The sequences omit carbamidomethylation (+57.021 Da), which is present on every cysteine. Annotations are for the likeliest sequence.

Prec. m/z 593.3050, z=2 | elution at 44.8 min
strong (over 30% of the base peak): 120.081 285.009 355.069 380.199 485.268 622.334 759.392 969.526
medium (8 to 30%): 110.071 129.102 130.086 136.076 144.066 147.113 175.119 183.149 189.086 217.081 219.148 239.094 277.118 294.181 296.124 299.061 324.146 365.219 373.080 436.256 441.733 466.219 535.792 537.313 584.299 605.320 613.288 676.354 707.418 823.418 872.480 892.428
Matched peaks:
* 485.268 = y8 2+
* 759.392 = y6
* 622.334 = y5
* 969.526 = y8
* 120.081 = imm. F
* 380.199 = y6 2+
* 189.086 = a2
* 129.102 = y1-H2O
* 872.480 = y7
* 110.071 = imm. H
* 147.113 = y1
* 130.086 = y1-NH3
* 294.181 = y2
* 436.256 = y4
* 584.299 = p-H2O 2+
* 535.792 = y9 2+
* 676.354 = int PLHWAA
* 217.081 = b2
* 296.124 = b3-H2O
* 365.219 = y3
* 466.219 = int HWAA
* 892.428 = b8
* 324.146 = int HW
* 605.320 = int PLHWA
Candidate: DTPLHWAAFK, probability 99%
Chemical formula: C57H80N14O14
Calculated monoisotopic mass: 1184.5978 Da
Mass error: -2.0 ppm
Explained intensity: 62%
Backbone bonds with an ion: 9 of 9
Taxon: Homo sapiens
Precursor neutral mass: 1184.595 Da

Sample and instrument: Sample source (organism): Homo sapiens. The peptides come from proteins digested with trypsin. Fragmentation was carried out by HCD.